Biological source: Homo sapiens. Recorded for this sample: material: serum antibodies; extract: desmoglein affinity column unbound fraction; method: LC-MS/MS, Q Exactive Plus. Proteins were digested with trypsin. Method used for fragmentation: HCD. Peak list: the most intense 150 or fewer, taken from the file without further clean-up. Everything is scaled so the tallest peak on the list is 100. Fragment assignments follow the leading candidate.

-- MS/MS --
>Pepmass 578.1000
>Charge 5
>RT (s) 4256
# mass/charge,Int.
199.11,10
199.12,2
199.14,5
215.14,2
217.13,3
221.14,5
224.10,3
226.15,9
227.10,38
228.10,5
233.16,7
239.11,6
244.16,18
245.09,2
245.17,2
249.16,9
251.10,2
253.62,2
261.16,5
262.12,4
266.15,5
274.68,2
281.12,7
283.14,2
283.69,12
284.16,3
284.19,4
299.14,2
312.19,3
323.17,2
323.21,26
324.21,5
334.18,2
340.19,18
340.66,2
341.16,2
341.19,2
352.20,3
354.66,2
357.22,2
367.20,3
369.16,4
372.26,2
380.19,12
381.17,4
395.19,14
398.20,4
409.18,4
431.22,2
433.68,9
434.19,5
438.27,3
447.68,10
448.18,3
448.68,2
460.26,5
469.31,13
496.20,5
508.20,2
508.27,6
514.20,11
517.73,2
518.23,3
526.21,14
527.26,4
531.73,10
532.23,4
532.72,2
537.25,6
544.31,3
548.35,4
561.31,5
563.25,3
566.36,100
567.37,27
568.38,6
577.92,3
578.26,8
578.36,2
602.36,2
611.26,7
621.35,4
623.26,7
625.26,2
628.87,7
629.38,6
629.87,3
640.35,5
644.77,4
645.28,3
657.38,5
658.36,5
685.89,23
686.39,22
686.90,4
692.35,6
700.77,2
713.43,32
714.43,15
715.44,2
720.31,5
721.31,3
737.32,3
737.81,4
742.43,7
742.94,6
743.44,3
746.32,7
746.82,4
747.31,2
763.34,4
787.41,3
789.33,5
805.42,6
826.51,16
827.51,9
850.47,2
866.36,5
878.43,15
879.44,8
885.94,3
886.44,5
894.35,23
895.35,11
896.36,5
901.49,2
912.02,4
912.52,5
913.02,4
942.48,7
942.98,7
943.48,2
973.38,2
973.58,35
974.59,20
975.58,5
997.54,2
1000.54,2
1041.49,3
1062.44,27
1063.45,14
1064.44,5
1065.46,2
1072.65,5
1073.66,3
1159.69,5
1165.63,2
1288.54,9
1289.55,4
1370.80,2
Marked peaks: y2 = 244.16 | y3 = 372.26 | y4 = 469.31 | y5 = 566.36 | y5++ = 283.69 | y6 = 713.43 | y6++ = 357.22 | y7 = 826.51 | y8 = 973.58 | y9 = 1072.65 | y10 = 1159.69 | y11++ = 628.87 | y12++ = 657.38 | y13++ = 685.89 | y14++ = 742.43 | y17++ = 912.02 | b2 = 281.12 | b9++ = 532.72 | y2-H2O = 226.15 | int PAP = 266.15 | int PSV = 284.16 | int GGPS = 299.14 | int PPK = 323.21 | int SVF = 334.18 | int PEL = 340.19 | int PAPE = 395.19 | int PSVF = 431.22 | int PAPEL = 508.27 | int PSVFL = 544.31 | y2 isotope = 245.17 | y5++ isotope = 284.19 | int PPK isotope = 324.21 | int PEL isotope = 341.19 | y5 isotope = 567.37 | y5 2nd isotope = 568.38 | y11++ isotope = 629.38 | y11++ 2nd isotope = 629.87 | y13++ isotope = 686.39 | y13++ 2nd isotope = 686.90 | y6 isotope = 714.43 | y6 2nd isotope = 715.44 | y14++ isotope = 742.94 | y14++ 2nd isotope = 743.44 | y7 isotope = 827.51 | y17++ isotope = 912.52 | y17++ 2nd isotope = 913.02 | y8 isotope = 974.59 | y8 2nd isotope = 975.58 | y9 isotope = 1073.66
Possible peptides:
1) [+42.0106]-THTC[+57.0215]PPC[+57.0215]PAPELLGGPSVFLFPPKPK, confident, 99%
Modified residues: acetylation on the N-terminus, carbamidomethylation on C4 and carbamidomethylation on C7 | Molecular formula: C134H204N32O35S2 | Calculated monoisotopic mass: 2885.4608 Da | Matched intensity: 50% | Measured neutral mass: 2885.464 Da